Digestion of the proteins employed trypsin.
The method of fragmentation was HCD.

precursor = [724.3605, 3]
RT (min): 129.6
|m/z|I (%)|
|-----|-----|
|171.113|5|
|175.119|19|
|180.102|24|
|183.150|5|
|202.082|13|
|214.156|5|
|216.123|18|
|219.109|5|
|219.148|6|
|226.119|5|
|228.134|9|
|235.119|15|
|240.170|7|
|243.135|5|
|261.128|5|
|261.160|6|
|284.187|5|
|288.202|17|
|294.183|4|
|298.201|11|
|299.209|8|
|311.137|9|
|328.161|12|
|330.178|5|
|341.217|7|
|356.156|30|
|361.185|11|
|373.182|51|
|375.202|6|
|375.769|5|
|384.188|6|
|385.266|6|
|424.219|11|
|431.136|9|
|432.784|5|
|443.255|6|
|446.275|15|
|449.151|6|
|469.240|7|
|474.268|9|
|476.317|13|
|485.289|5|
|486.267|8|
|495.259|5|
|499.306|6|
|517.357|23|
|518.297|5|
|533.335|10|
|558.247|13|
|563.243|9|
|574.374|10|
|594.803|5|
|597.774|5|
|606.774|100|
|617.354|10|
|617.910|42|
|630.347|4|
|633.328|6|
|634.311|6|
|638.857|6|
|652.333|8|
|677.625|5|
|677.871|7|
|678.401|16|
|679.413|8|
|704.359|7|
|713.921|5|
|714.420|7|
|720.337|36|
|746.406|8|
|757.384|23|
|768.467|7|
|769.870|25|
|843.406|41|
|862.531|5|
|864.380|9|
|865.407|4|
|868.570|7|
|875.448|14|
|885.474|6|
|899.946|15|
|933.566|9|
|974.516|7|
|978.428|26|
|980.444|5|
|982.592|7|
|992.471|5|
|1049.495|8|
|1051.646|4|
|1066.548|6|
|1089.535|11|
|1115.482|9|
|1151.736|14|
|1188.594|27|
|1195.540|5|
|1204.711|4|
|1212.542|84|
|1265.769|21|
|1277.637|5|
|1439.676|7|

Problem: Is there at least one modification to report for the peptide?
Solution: Yes, the peptide bears carbamylation on the N-terminus and carbamidomethylation on C13.

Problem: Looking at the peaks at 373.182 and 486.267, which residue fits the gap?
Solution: Observed difference: 113.085. Matching residue: leucine or isoleucine (L/I). Residue mass: 113.084.

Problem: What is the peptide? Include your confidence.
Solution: [Carbamyl]-SNKIFVGGIPHNC[Carbamidomethyl]GETELR [95%]

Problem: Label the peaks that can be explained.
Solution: 175.119 y1, 288.202 y2, 518.297 y4, 704.359 y6, 864.380 y7, 978.428 y8, 1115.482 y9, 558.247 y9^2, 1212.542 y10, 606.774 y10^2, 1439.676 y13, 720.337 y13^2, 769.870 y14^2, 843.406 y15^2, 899.946 y16^2, 373.182 b3, 486.267 b4, 633.328 b5, 597.774 y10-H2O^2, 356.156 b3-NH3, 469.240 b4-NH3, 171.113 internal GI, 228.134 internal GGI, 235.119 internal PH, 243.135 internal EL, 261.160 internal IF, 361.185 internal FVGG